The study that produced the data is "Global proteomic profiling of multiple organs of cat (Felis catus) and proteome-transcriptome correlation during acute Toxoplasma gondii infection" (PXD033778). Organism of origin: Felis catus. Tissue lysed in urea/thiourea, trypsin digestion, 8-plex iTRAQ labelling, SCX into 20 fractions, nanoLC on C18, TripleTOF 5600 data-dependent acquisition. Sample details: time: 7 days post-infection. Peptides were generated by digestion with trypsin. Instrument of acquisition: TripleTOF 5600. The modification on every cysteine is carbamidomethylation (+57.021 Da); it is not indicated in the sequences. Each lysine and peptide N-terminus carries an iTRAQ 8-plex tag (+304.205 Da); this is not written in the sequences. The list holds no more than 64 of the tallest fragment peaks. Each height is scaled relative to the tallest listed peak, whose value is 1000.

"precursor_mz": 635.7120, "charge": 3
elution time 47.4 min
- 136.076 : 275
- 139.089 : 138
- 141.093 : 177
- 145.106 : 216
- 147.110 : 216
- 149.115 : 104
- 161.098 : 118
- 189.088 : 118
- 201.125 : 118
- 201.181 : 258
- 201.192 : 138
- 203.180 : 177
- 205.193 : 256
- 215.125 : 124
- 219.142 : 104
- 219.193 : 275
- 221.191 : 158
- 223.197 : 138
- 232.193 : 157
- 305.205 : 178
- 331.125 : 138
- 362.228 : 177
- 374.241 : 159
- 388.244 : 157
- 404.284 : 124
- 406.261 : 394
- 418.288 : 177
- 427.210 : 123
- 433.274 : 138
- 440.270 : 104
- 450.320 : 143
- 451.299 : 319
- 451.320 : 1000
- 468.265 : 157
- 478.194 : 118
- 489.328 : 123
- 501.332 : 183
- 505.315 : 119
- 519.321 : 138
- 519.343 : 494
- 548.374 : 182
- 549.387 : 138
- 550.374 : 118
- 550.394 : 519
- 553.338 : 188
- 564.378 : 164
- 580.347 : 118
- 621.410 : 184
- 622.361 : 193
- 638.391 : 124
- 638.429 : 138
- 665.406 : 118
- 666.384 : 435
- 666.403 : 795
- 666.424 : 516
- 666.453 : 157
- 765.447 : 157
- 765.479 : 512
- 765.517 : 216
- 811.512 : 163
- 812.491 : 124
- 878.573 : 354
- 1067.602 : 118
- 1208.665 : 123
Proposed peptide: TIFVLSENFVK
Confidence: very strong
Mods: only the fixed ones
Elemental formula: C76[13C]14H145N19[15N]2O23
Share of listed intensity explained: 36%
From protein: Toll-like receptor 2 (TMEM131L, A0ABI7Z4I6)
Residues: 759-769
Protein's organism: Felis catus
Precursor neutral mass: 1904.114 Da
Fragment matches: {"451.320": "y1+", "666.403": "b3+", "550.394": "y2+", "765.479": "b4+", "519.343": "b2+", "406.261": "b1+", "878.573": "b5+", "501.332": "b2-H2O+", "811.512": "y4+", "638.429": "a3+", "331.125": "internal-SEN", "1208.665": "b8+", "478.194": "internal-SENF"}